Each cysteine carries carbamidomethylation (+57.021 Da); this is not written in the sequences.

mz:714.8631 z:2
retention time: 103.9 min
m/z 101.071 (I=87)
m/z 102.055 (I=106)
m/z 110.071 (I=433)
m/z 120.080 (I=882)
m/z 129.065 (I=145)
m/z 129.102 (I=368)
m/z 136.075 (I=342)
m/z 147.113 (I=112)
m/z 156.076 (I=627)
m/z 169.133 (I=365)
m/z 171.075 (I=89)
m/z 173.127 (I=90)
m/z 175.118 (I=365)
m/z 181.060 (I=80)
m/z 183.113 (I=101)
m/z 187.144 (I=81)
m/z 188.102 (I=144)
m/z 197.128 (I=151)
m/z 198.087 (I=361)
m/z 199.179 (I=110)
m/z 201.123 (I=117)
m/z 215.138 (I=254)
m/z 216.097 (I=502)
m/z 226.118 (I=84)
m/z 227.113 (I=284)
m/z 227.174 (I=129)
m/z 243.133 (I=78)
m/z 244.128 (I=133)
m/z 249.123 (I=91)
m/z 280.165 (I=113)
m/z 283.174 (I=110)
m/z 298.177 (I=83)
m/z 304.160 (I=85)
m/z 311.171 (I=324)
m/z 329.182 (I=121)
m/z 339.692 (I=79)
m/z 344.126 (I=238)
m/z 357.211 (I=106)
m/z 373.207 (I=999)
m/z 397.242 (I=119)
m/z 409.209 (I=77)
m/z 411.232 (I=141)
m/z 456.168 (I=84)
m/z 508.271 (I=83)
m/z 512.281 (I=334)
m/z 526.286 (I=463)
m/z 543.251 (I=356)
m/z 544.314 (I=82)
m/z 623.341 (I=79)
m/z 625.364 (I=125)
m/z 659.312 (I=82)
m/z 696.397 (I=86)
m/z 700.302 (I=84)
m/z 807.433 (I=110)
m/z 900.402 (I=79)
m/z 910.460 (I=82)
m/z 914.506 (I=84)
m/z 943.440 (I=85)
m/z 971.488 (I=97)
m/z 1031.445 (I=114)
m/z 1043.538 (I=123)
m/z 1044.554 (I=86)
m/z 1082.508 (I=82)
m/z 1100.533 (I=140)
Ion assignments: [(156.076, "y1"), (227.113, "y2"), (411.232, "y4"), (512.281, "y5"), (625.364, "y6"), (696.397, "y7"), (971.488, "y9"), (1100.533, "y10"), (216.097, "b2"), (329.182, "b3"), (807.433, "y8-NH3"), (198.087, "b2-H2O"), (311.171, "b3-H2O"), (900.402, "b8-NH3"), (188.102, "a2"), (357.211, "int AITA"), (101.071, "immonium Q"), (102.055, "immonium E"), (110.071, "immonium H")]
Top candidate: NTIEM[+15.9949]QAITALAH
Confidence: 99%
Modified residues: oxidation on M5; Cleavages seen: 9 of 12; Protein: GTP-binding protein 4 (Gtpbp4, Q99ME9); Residues: 234-246; Organism: Mus musculus; Termini: one end was not made by the enzyme

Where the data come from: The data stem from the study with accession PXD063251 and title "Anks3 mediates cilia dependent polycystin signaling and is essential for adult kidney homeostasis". Taxon: Mus musculus. Conditions of this sample: strain: Pkd1 flox/flox; Pax8rtTA; TetOCre; material: primary kidney cell culture; extract: anti-Anks3 immunoprecipitate, 75 kDa gel band. Digested with trypsin. Spectra were acquired on Q Exactive Plus.